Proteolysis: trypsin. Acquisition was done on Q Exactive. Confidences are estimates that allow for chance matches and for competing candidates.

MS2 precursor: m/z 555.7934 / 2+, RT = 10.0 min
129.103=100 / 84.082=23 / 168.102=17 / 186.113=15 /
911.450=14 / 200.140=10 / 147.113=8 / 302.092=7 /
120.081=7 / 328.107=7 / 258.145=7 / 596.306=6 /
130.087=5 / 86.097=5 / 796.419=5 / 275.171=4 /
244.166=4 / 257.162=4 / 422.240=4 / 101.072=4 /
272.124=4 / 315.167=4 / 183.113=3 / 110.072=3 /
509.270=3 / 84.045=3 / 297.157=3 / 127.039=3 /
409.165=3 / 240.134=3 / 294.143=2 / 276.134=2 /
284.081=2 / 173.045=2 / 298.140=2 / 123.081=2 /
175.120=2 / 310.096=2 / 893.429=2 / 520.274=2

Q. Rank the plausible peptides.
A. AKDSLSSFQK (confidence 0.99)

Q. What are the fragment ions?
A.
129.103,y1-H2O
84.082,immonium K-NH3
911.450,y8
200.140,b2
147.113,y1
120.081,immonium F
258.145,b5^2
596.306,y5
130.087,y1-NH3
86.097,immonium L/I
796.419,y7
275.171,y2
257.162,y2-H2O
422.240,y3
101.072,immonium Q
315.167,b3
183.113,b2-NH3
509.270,y4
84.045,immonium Q-NH3
297.157,b3-H2O
298.140,b3-NH3
893.429,y8-H2O
520.274,y9^2

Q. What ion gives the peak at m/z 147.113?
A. At m/z 147.113 the ion is y1, which denotes the last residue (K), charge 1+.

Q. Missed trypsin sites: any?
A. Number missed: 1, directly after K2.